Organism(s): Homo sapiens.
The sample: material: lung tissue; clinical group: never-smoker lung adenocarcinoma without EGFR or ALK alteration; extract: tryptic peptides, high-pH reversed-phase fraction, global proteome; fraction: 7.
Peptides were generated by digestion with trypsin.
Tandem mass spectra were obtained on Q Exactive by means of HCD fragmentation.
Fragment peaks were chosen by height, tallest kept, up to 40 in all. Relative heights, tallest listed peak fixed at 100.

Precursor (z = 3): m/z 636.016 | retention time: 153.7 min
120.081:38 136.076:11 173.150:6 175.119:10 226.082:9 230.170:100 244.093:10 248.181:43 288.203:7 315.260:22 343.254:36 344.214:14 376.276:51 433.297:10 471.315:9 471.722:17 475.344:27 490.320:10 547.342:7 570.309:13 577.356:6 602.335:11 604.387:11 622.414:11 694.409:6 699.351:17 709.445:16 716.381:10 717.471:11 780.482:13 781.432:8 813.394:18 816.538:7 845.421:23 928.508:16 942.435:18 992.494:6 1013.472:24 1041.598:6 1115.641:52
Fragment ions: {"y1 +K[TMT6plex]": 376.28, "y2 +V": 475.34, "y3 +F": 622.41, "y4 +S": 709.45, "y5 +A": 780.48, "b1 +[TMT6plex]-N": 344.21, "b3 +PE": 570.31, "b4 +E": 699.35, "b5 +N": 813.39, "b6 +E": 942.44, "b7 +A": 1013.47, "imm(F)": 120.08, "cleaved tag": 230.17}
Top candidate: [TMT6plex]-NPEENEAIASFVK[TMT6plex]
Match probability: 99%
Could also be: n/a
PTMs: a TMT 6/10/11-plex tag on the N-terminus and a TMT 6/10/11-plex tag on K13
Monoisotopic mass: 1905.0249 Da
Measured neutral mass: 1905.026 Da
Stretches of unproven order: P2-E3